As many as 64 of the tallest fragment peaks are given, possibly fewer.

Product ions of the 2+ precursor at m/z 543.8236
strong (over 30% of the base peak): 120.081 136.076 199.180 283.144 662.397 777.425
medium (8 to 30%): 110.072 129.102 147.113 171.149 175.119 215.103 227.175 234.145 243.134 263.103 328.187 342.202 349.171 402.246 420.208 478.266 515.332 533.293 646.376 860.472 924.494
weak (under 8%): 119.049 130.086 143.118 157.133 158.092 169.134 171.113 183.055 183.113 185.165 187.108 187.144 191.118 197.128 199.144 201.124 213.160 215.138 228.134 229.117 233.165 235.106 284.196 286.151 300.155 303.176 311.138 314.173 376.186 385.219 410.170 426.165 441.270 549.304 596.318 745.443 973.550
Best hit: LLDVLLADSK
P(correct): 0.99
Close rivals: n/a
Modified residues: none; Molecular formula: C49H87N11O16; Precursor mass error: -0.5 ppm; Explained intensity: 31%; Bond coverage: 9 of 9; Protein: cyclin-dependent kinase (LOC118270113, A0A2H1V8G8); Protein positions: 66-75; Residues the ladder does not order: none
Ion assignments: y1-H2O 129.102, y1-NH3 130.086, y1 147.113, a2 199.180, b2 227.175, y2 234.145, int LAD 300.155, int LDV 328.187, b3 342.202, y3 349.171, y4 420.208, b4 441.270, y5 533.293, y6 646.376, y7 745.443, y8 860.472, y9 973.550

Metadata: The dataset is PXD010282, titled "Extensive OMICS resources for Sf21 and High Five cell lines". The study's record names Spodoptera frugiperda and Trichoplusia ni. Sample conditions: strain: Sf21; material: cells; extract: tryptic peptides, high pH reversed-phase prefractionated; method: MaxQuant Andromeda peak list, HCD FTMS. Proteins were subjected to digestion with trypsin. Peaks come from MaxQuant's processed lists, in which most multiply charged fragments are given as 1+.